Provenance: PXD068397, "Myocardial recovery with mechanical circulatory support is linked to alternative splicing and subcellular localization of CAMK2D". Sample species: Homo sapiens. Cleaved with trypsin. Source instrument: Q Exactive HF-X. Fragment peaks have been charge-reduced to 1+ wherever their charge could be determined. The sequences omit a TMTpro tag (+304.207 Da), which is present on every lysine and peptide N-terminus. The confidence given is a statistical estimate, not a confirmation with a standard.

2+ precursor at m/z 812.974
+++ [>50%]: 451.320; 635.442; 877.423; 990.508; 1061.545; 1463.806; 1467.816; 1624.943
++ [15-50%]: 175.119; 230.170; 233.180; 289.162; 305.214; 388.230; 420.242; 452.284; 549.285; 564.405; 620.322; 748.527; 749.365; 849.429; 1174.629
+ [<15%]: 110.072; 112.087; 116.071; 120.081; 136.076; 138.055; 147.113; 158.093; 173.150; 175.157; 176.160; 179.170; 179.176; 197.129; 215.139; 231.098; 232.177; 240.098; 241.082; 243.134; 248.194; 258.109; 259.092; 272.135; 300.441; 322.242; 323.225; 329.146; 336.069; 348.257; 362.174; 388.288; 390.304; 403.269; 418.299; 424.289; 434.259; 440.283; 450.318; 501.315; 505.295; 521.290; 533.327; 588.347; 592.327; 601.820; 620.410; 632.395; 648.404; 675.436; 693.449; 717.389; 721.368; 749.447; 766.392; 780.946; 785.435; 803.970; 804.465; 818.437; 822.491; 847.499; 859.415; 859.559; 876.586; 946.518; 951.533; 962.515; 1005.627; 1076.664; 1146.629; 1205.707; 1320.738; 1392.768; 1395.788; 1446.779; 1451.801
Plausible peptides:
#1 DEAEQLALK (confidence 0.50)
#2 DEAEQIALK (confidence 0.50)
Observed mass: 1623.933 Da
Peaks accounted for under the best match:
mz,ion
240.098,int. EQ-H2O
258.109,int. EQ
305.214,whole tag
329.146,int. AEQ
420.242,b1
451.320,y1
521.290,a2
549.285,b2
564.405,y2
592.327,a3
620.322,b3
635.442,y3
721.368,a4
748.527,y4
749.365,b4
803.970,precursor-H2O++
804.465,precursor-NH3++
849.429,a5
859.415,b5-H2O
859.559,y5-NH3
876.586,y5
877.423,b5
962.515,a6
990.508,b6
1005.627,y6
1061.545,b7
1076.664,y7
1146.629,a8
1174.629,b8
1205.707,y8
1624.943,precursor